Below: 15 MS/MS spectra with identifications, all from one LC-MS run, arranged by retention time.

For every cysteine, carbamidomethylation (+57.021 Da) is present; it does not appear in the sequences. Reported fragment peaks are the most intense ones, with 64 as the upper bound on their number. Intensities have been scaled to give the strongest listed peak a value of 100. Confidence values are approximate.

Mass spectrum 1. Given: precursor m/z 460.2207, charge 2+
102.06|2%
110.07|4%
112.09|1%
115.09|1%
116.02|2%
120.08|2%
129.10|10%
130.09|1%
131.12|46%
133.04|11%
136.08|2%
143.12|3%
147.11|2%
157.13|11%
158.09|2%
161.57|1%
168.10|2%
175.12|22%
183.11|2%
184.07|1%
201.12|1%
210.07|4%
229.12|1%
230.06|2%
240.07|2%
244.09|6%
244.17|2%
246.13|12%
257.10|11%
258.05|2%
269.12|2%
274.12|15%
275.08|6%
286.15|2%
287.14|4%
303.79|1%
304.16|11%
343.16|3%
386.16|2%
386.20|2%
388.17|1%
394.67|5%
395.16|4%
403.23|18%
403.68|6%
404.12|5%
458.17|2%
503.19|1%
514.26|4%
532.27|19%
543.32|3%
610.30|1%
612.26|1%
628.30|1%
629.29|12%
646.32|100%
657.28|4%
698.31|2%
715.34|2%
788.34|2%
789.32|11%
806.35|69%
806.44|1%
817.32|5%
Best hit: LCNEVER
Confidence: 99%
Matched intensity: 72%
Labelled peaks: {"imm. E": 102.06, "imm. R-NH3": 112.09, "imm. C(cam)": 133.04, "y1-NH3": 158.09, "y1": 175.12, "EV-CO internal": 201.12, "EV internal": 229.12, "NE internal": 244.09, "a2": 246.13, "b2": 274.12, "CN internal": 275.08, "y2-H2O": 286.15, "y2-NH3": 287.14, "y2": 304.16, "NEV internal": 343.16, "y3-NH3": 386.20, "b3": 388.17, "y6-H2O²⁺": 394.67, "y6-NH3²⁺": 395.16, "y3": 403.23, "y6²⁺": 403.68, "CNE internal": 404.12, "CNEV internal": 503.19, "y4-H2O": 514.26, "y4": 532.27, "y5-H2O": 628.30, "y5-NH3": 629.29, "y5": 646.32, "y6-H2O": 788.34, "y6-NH3": 789.32, "y6": 806.35}

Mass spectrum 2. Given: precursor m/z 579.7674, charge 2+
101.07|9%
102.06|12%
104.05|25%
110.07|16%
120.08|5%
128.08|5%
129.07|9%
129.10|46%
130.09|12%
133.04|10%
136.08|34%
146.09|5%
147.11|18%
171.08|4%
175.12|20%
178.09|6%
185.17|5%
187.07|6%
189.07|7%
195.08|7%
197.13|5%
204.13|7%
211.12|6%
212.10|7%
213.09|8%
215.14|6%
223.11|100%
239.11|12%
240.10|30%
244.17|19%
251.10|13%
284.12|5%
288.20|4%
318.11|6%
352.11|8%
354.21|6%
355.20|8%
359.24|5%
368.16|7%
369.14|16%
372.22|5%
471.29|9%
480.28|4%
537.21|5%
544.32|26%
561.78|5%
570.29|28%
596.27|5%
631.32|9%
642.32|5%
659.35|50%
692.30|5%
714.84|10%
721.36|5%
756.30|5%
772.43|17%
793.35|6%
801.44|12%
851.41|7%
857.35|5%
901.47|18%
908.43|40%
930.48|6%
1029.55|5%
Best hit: SYGGYCVQPK
Confidence: 99%
Matched intensity: 41%
Labelled peaks: {"imm. Q": 101.07, "y1-H2O": 129.10, "y1-NH3": 130.09, "imm. C(cam)": 133.04, "imm. Y": 136.08, "y1": 147.11, "a2": 223.11, "y2": 244.17, "b2": 251.10, "y3-H2O": 354.21, "y3-NH3": 355.20, "y3": 372.22, "y4": 471.29, "y5": 631.32, "y7": 851.41, "y8": 908.43}

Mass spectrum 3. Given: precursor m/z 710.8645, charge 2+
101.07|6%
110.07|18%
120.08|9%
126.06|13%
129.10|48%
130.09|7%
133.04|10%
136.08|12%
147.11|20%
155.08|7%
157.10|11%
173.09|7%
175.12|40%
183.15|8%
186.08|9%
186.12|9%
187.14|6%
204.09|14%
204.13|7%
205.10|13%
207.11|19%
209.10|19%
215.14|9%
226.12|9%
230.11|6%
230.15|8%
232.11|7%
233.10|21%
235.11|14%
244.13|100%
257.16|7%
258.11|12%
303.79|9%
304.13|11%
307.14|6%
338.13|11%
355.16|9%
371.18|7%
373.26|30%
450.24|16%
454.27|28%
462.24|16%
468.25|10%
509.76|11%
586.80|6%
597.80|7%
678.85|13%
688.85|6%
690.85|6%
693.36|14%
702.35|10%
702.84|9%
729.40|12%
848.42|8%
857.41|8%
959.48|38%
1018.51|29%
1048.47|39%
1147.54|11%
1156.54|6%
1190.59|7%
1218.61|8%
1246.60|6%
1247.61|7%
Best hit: SFARPSGTEDVVR
Confidence: 90%
Matched intensity: 28%
Labelled peaks: {"imm. F": 120.08, "y1": 175.12, "a2": 207.11, "b2": 235.11, "y2-NH3": 257.16, "y3": 373.26, "b4": 462.24, "p-NH3²⁺": 702.35, "y9": 959.48, "b10": 1048.47, "b11": 1147.54, "a12": 1218.61, "b12": 1246.60, "b12+i": 1247.61}

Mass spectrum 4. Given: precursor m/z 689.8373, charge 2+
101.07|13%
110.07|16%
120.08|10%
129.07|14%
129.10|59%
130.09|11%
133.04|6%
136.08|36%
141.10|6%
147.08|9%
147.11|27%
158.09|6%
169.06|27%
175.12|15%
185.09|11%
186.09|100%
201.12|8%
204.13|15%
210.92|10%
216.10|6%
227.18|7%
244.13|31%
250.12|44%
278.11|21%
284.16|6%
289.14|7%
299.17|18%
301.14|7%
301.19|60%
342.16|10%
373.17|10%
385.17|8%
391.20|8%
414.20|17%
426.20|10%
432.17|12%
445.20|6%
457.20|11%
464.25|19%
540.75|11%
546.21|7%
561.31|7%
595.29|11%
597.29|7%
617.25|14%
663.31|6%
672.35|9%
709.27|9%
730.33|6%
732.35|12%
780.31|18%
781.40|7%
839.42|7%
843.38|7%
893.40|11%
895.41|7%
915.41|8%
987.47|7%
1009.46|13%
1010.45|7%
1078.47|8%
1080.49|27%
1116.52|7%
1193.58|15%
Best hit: GQIANYHMYPGK
Confidence: 99%
Matched intensity: 64%
Labelled peaks: {"imm. Q": 101.07, "imm. H": 110.07, "y1-H2O": 129.10, "y1-NH3": 130.09, "imm. Y": 136.08, "y1": 147.11, "a2": 158.09, "b2-NH3": 169.06, "b2": 186.09, "y2": 204.13, "NY-CO internal": 250.12, "NY internal": 278.11, "y3-NH3": 284.16, "b3": 299.17, "y3": 301.19, "YHM internal": 432.17, "y4": 464.25, "y9²⁺": 540.75, "NYHM internal": 546.21, "y5": 595.29, "y10²⁺": 597.29, "y6": 732.35, "y7": 895.41, "b8": 915.41, "y8": 1009.46, "b9": 1078.47, "y9": 1080.49, "y10": 1193.58}

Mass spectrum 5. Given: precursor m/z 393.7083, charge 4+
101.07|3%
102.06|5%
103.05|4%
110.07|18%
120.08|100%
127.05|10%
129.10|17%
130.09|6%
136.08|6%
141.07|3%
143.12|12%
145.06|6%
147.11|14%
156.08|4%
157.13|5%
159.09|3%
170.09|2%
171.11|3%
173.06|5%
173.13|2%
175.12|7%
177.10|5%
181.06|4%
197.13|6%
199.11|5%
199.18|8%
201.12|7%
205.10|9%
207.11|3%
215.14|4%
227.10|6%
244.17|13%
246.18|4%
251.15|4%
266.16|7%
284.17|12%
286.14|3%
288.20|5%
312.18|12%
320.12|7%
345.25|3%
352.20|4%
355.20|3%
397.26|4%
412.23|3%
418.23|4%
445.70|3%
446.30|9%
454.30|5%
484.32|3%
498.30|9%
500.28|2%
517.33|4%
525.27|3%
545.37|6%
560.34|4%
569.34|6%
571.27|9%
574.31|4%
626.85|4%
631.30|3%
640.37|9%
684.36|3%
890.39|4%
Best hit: FGDPEKTDLATIHK
Confidence: 99%
Matched intensity: 62%
Labelled peaks: {"imm. E": 102.06, "imm. H": 110.07, "imm. F": 120.08, "y1-H2O": 129.10, "y1-NH3": 130.09, "GD-CO internal": 145.06, "y1": 147.11, "GD internal": 173.06, "a2": 177.10, "TI-H2O internal": 197.13, "PE-CO internal": 199.11, "b2": 205.10, "TI internal": 215.14, "PE internal": 227.10, "IH internal": 251.15, "y2-H2O": 266.16, "y2": 284.17, "b3": 320.12, "TIH internal": 352.20, "PEK internal": 355.20, "y3": 397.26, "y11³⁺": 418.23, "b8²⁺": 445.70, "y4": 498.30, "y5": 569.34, "PEKTD internal": 571.27, "y11²⁺": 626.85, "PEKTDL internal": 684.36, "b8": 890.39}

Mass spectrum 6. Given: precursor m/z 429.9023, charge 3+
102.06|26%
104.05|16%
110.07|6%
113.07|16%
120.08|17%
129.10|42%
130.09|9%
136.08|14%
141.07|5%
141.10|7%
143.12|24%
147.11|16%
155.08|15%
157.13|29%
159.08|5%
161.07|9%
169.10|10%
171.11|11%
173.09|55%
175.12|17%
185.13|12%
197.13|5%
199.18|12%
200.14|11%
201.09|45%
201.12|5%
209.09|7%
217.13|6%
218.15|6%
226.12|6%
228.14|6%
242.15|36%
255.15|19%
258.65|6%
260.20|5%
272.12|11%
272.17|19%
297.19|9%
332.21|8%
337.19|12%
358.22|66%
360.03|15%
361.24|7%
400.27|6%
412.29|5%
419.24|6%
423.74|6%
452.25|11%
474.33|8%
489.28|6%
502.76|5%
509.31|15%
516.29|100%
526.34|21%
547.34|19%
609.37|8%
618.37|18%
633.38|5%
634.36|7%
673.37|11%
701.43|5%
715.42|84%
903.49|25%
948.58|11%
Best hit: AEAIGMPAFKPR
Confidence: 99%
Matched intensity: 55%
Labelled peaks: {"imm. E": 102.06, "imm. M": 104.05, "imm. F": 120.08, "PA-CO internal": 141.10, "IG-CO internal": 143.12, "AI-CO internal": 157.13, "PA internal": 169.10, "IG internal": 171.11, "a2": 173.09, "y1": 175.12, "AI internal": 185.13, "b2": 201.09, "AIG internal": 242.15, "y2-NH3": 255.15, "b3": 272.12, "y2": 272.17, "y6²⁺": 358.22, "y3": 400.27, "y7²⁺": 423.74, "y8²⁺": 452.25, "y4": 547.34, "y5": 618.37, "y6": 715.42, "y8": 903.49}
Likely co-fragmented peptide: KLAVNM(+15.99)VPFPR/3 at m/z 429.91, with b4 412.29, y3 419.24, y4 516.29, b5 526.34, b6 673.37

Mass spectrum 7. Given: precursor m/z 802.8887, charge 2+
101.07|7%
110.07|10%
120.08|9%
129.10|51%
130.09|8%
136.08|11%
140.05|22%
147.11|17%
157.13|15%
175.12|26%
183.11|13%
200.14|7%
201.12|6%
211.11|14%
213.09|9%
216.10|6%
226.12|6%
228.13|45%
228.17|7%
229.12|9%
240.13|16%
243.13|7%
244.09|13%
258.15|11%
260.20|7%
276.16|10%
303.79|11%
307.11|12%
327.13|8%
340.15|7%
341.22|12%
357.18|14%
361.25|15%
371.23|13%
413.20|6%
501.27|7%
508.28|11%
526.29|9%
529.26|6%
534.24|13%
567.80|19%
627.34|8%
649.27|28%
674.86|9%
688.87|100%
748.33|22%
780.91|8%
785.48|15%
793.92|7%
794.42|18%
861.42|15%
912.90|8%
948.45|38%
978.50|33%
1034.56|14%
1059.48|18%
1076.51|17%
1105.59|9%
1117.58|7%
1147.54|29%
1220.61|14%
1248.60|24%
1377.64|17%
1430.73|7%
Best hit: LNETAQSLVDEEEK
Confidence: 99%
Matched intensity: 43%
Labelled peaks: {"imm. Q": 101.07, "y1-H2O": 129.10, "y1-NH3": 130.09, "y1": 147.11, "a2": 200.14, "b2-NH3": 211.11, "b2": 228.13, "y2-H2O": 258.15, "y2": 276.16, "b3-NH3": 340.15, "b3": 357.18, "a5": 501.27, "b5": 529.26, "y4": 534.24, "y5": 649.27, "y6": 748.33, "y7": 861.42, "y8": 948.45, "y9-NH3": 1059.48, "y9": 1076.51, "y10": 1147.54, "y11": 1248.60, "y12": 1377.64}

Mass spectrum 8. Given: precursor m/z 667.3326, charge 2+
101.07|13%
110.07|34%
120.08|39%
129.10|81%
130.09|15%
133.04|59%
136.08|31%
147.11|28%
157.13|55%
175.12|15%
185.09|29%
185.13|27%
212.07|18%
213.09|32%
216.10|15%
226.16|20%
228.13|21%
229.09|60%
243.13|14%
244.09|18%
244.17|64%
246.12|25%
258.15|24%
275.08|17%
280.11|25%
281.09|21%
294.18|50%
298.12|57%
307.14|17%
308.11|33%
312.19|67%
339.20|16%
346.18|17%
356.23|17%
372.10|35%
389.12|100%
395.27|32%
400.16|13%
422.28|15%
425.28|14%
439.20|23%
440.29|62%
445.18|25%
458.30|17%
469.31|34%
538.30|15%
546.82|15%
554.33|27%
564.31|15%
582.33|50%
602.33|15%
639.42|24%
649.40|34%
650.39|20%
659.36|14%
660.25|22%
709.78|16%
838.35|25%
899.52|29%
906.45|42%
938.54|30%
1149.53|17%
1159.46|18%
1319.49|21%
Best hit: ALNEGGFQCIPK
Confidence: 90%
Matched intensity: 24%
Labelled peaks: {"imm. Q": 101.07, "imm. F": 120.08, "y1-H2O": 129.10, "y1-NH3": 130.09, "imm. C(cam)": 133.04, "y1": 147.11, "a2": 157.13, "b2": 185.13, "y2-H2O": 226.16, "y2": 244.17, "y8": 906.45, "y10": 1149.53}

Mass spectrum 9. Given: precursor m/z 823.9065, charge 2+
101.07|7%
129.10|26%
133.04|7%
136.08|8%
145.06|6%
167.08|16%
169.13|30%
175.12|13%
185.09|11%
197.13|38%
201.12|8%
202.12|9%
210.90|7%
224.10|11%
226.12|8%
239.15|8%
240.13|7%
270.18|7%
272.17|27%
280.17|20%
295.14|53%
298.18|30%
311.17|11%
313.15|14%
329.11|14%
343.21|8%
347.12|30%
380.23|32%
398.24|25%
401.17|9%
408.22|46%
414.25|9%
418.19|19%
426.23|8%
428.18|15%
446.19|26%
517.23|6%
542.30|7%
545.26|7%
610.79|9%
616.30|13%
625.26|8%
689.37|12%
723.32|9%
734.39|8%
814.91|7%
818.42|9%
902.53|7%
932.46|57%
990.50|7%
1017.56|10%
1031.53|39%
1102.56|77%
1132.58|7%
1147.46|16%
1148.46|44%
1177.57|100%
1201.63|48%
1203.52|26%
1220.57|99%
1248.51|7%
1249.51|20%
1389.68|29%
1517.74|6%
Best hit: SGSDVVAVNEFQAAPR
Confidence: 90%
Matched intensity: 35%
Labelled peaks: {"imm. Q": 101.07, "b2": 145.06, "y1": 175.12, "AAP internal": 240.13, "VVA internal": 270.18, "y2": 272.17, "b4-H2O": 329.11, "y3": 343.21, "b4": 347.12, "y4": 414.25, "a5": 418.19, "b5-H2O": 428.18, "b5": 446.19, "y5": 542.30, "b6": 545.26, "b7": 616.30, "y6": 689.37, "p-H2O²⁺": 814.91, "y7": 818.42, "y8": 932.46, "y9": 1031.53, "y10": 1102.56, "y11": 1201.63}

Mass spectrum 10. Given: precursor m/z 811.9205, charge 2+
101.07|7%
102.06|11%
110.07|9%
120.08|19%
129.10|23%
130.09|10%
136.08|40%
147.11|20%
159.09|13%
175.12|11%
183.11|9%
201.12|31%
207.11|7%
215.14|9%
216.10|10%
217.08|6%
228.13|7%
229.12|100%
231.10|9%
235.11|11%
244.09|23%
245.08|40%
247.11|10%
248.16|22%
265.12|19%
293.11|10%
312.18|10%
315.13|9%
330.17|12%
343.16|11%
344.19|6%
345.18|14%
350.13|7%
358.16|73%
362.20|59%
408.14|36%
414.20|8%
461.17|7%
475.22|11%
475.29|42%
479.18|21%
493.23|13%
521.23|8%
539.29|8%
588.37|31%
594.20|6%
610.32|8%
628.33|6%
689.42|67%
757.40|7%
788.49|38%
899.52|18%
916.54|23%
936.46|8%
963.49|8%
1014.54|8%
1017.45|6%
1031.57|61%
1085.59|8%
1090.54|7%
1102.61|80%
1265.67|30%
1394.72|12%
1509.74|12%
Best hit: IDEYADQVTLLNTK
Confidence: 99%
Matched intensity: 87%
Labelled peaks: {"imm. Q": 101.07, "imm. E": 102.06, "y1-H2O": 129.10, "y1-NH3": 130.09, "imm. Y": 136.08, "y1": 147.11, "a2": 201.12, "YA-CO internal": 207.11, "TL internal": 215.14, "NT internal": 216.10, "DE-CO internal": 217.08, "QV internal": 228.13, "b2": 229.12, "YA internal": 235.11, "DQ internal": 244.09, "DE internal": 245.08, "y2": 248.16, "EY-CO internal": 265.12, "EY internal": 293.11, "ADQ internal": 315.13, "a3": 330.17, "DQV internal": 343.16, "y3-H2O": 344.19, "y3-NH3": 345.18, "YAD internal": 350.13, "b3": 358.16, "y3": 362.20, "DEY internal": 408.14, "ADQV internal": 414.20, "y4": 475.29, "DEYA internal": 479.18, "a4": 493.23, "b4": 521.23, "y5": 588.37, "y6": 689.42, "y7": 788.49, "y8-NH3": 899.52, "y8": 916.54, "y9-NH3": 1014.54, "b9-H2O": 1017.45, "y9": 1031.57, "y10-NH3": 1085.59, "y10": 1102.61, "y11": 1265.67, "y12": 1394.72, "y13": 1509.74}

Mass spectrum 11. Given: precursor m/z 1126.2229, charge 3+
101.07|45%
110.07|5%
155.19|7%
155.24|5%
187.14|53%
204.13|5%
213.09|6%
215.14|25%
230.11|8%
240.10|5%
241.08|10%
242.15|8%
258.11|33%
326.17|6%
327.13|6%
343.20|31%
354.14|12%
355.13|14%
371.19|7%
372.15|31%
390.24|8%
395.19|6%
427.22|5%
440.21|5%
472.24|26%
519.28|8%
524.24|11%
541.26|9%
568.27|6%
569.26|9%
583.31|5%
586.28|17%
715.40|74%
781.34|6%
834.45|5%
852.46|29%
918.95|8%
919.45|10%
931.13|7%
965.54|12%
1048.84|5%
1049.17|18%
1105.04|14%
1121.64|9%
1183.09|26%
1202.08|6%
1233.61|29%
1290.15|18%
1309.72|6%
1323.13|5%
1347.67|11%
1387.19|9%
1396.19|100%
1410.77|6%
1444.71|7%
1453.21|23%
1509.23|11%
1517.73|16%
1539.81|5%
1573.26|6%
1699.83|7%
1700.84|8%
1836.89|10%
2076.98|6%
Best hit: TLQENPDLTGVCIVHCETSTGVIHPVESVGK
Confidence: 99%
Matched intensity: 89%
Labelled peaks: {"imm. Q": 101.07, "imm. H": 110.07, "a2": 187.14, "y2": 204.13, "PD internal": 213.09, "b2": 215.14, "QE-CO internal": 230.11, "QE-H2O internal": 240.10, "LQ internal": 242.15, "QE internal": 258.11, "b3-NH3": 326.17, "NPD internal": 327.13, "b3": 343.20, "QEN-H2O internal": 354.14, "LQE internal": 371.19, "QEN internal": 372.15, "y4": 390.24, "PDLT internal": 427.22, "NPDL internal": 440.21, "b4": 472.24, "y5": 519.28, "b5-H2O": 568.27, "b5-NH3": 569.26, "PDLTGV internal": 583.31, "b5": 586.28, "y7": 715.40, "b7-NH3": 781.34, "y8-H2O": 834.45, "y8": 852.46, "y17²⁺": 918.95, "y17²⁺+i": 919.45, "y9": 965.54, "y20²⁺": 1105.04, "y11": 1121.64, "y22²⁺": 1183.09, "y23²⁺": 1233.61, "y24²⁺": 1290.15, "y13": 1309.72, "b24-NH3²⁺": 1323.13, "y25²⁺": 1347.67, "y26-H2O²⁺": 1387.19, "y26²⁺": 1396.19, "y14": 1410.77, "y27-NH3²⁺": 1444.71, "y27²⁺": 1453.21, "y28-NH3²⁺": 1509.23, "y28²⁺": 1517.73, "y15": 1539.81, "y29-NH3²⁺": 1573.26, "y16": 1699.83, "y16+i": 1700.84, "y17": 1836.89}

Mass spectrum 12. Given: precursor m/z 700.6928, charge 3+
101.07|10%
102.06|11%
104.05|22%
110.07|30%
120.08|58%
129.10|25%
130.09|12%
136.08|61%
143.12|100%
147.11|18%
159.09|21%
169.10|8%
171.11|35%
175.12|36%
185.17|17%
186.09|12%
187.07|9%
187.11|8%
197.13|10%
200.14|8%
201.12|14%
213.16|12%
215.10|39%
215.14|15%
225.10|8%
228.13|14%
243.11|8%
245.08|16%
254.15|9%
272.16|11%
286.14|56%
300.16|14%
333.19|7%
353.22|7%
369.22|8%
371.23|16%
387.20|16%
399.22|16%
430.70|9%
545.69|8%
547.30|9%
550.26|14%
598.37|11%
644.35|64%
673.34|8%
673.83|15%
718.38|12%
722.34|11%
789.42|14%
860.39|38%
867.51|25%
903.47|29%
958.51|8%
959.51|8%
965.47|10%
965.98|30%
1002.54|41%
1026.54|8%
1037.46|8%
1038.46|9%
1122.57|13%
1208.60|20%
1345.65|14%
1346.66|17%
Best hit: AVDELNLHSYSNLPSWVR
Confidence: 90%
Matched intensity: 41%
Labelled peaks: {"imm. E": 102.06, "imm. H": 110.07, "imm. Y": 136.08, "a2": 143.12, "imm. W": 159.09, "b2": 171.11, "y1": 175.12, "b3": 286.14, "y4": 547.30, "y5": 644.35, "y11²⁺": 673.34, "y8": 958.51, "y8+i": 959.51, "y16²⁺": 965.47, "y10": 1208.60, "y11": 1345.65, "y11+i": 1346.66}

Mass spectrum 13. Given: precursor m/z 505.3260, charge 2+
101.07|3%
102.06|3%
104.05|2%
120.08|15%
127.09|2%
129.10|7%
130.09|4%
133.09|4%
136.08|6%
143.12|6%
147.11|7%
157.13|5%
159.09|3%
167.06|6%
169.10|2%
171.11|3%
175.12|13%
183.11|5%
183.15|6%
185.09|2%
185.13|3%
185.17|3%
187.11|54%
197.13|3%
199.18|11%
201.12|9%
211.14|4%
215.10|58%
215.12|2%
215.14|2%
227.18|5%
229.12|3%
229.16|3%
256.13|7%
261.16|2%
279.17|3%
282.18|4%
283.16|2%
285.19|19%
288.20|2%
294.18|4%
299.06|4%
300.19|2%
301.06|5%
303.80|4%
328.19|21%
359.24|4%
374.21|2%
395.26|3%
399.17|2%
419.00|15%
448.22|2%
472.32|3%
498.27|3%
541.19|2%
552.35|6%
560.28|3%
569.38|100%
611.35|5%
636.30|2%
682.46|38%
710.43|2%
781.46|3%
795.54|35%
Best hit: DVILPLALR
Confidence: 99%
Matched intensity: 69%
Labelled peaks: {"LA-CO internal": 157.13, "y1": 175.12, "LP-CO internal": 183.15, "LA internal": 185.13, "a2": 187.11, "IL-CO internal": 199.18, "LP internal": 211.14, "b2": 215.10, "IL internal": 227.18, "PLA internal": 282.18, "y5²⁺": 285.19, "y2": 288.20, "a3": 300.19, "b3": 328.19, "y3": 359.24, "LPLA internal": 395.26, "y4": 472.32, "y5-NH3": 552.35, "y5": 569.38, "y6": 682.46, "y7": 795.54}

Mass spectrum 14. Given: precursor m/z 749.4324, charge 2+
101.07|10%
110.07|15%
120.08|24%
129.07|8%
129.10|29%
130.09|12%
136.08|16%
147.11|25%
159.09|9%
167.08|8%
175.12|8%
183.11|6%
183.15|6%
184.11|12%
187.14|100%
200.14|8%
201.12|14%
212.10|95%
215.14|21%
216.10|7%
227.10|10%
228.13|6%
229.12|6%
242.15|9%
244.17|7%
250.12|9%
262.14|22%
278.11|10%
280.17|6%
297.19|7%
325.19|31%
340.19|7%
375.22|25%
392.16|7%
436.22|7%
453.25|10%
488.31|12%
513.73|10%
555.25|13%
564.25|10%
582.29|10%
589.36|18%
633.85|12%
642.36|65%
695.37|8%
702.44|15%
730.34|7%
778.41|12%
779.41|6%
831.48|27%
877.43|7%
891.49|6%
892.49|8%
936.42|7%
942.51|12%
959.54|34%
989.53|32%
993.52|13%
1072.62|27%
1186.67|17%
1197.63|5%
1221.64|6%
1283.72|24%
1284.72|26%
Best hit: TLPNIQELTILDK
Confidence: 99%
Matched intensity: 74%
Labelled peaks: {"imm. Q": 101.07, "y1-H2O": 129.10, "y1-NH3": 130.09, "y1": 147.11, "PN-CO internal": 184.11, "a2": 187.14, "NI-CO internal": 200.14, "LD-CO internal": 201.12, "PN internal": 212.10, "b2": 215.14, "NI internal": 228.13, "LD internal": 229.12, "IQ internal": 242.15, "y2": 262.14, "LPN internal": 325.19, "y3": 375.22, "PNIQ internal": 453.25, "y4": 488.31, "PNIQE internal": 582.29, "y5": 589.36, "y11-NH3²⁺": 633.85, "y11²⁺": 642.36, "PNIQEL internal": 695.37, "y6": 702.44, "b7-H2O": 778.41, "y7": 831.48, "b8-H2O": 891.49, "b8-NH3": 892.49, "y8-NH3": 942.51, "y8": 959.54, "b9-NH3": 993.52, "y9": 1072.62, "y10": 1186.67, "y11": 1283.72, "y11+i": 1284.72}

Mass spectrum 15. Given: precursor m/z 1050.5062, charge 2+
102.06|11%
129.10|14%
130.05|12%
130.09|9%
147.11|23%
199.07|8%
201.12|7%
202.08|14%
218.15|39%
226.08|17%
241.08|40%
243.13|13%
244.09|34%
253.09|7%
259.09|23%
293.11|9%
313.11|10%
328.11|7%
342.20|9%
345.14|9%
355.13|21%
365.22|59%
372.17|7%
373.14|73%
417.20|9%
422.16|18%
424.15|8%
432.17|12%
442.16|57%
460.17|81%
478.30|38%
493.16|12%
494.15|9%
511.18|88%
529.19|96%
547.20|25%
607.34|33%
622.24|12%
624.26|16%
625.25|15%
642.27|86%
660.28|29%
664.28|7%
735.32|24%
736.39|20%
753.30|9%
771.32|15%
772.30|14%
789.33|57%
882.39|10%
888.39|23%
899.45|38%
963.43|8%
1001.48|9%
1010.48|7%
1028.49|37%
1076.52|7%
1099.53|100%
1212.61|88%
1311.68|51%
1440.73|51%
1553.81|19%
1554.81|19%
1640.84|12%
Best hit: (+42.01)-SENSSLEVIAEYEELFAK
Confidence: 99%
Matched intensity: 85%
Labelled peaks: {"a1": 102.06, "y1-H2O": 129.10, "b1": 130.05, "y1-NH3": 130.09, "y1": 147.11, "y2-NH3": 201.12, "NS internal": 202.08, "y2": 218.15, "EN-H2O internal": 226.08, "b2-H2O": 241.08, "LE internal": 243.13, "EN internal": 244.09, "b2": 259.09, "EY internal": 293.11, "LEV internal": 342.20, "a3": 345.14, "b3-H2O": 355.13, "y3": 365.22, "EEL internal": 372.17, "b3": 373.14, "SSLE internal": 417.20, "EYE internal": 422.16, "a4": 432.17, "b4-H2O": 442.16, "b4": 460.17, "y4": 478.30, "b5-H2O": 529.19, "b5": 547.20, "y5": 607.34, "b6-H2O": 642.27, "b6": 660.28, "y6": 736.39, "b7-H2O": 771.32, "b7-NH3": 772.30, "b7": 789.33, "b8": 888.39, "y7": 899.45, "b9": 1001.48, "y8-H2O": 1010.48, "y8": 1028.49, "y9": 1099.53, "y10": 1212.61, "y11": 1311.68, "y12": 1440.73, "y13": 1553.81, "y13+i": 1554.81, "y14": 1640.84}

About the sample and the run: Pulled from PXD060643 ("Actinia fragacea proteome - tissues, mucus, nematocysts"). organism=Actinia fragacea. The sample: extract: SDT buffer protein extract, trypsin digest. Proteolysis was carried out with trypsin. These are HCD spectra acquired on Q Exactive HF.